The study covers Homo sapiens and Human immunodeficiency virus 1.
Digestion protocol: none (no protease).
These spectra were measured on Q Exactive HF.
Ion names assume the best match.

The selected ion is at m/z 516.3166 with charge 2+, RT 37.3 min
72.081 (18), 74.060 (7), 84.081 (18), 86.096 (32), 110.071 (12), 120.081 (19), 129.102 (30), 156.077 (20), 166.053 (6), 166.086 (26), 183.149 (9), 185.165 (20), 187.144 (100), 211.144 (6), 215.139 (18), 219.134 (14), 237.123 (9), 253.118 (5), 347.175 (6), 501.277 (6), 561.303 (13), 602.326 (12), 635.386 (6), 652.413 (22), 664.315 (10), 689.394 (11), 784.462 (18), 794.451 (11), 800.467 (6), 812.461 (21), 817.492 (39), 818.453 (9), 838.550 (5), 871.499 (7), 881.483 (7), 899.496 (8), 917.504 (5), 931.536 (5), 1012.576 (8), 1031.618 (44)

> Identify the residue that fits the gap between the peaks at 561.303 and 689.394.
The gap is 128.091, which matches lysine (K), residue mass 128.095.

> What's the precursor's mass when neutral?
Evaluating 2 × (m/z − 1.00728) gives 1030.619 Da.

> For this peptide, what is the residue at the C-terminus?
The residue is phenylalanine (F).

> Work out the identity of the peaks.
166.086 y1, 237.123 y2, 561.303 y5, 689.394 y6, 817.492 y7, 215.139 b2, 800.467 y7-NH3, 74.060 a1, 187.144 a2, 1031.618 precursor, 183.149 internal-PL-CO, 211.144 internal-PL, 84.081 imm. K-NH3, 86.096 imm. L/I, 120.081 imm. F

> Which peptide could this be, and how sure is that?
TIKKPLNAF
P(correct): 0.99
Runners-up: -
Probably co-isolated: RTKDTPLSL (2+, m/z 515.80): 219.134 y2, 501.277 b4, 602.326 b5, 812.461 b7, 899.496 b8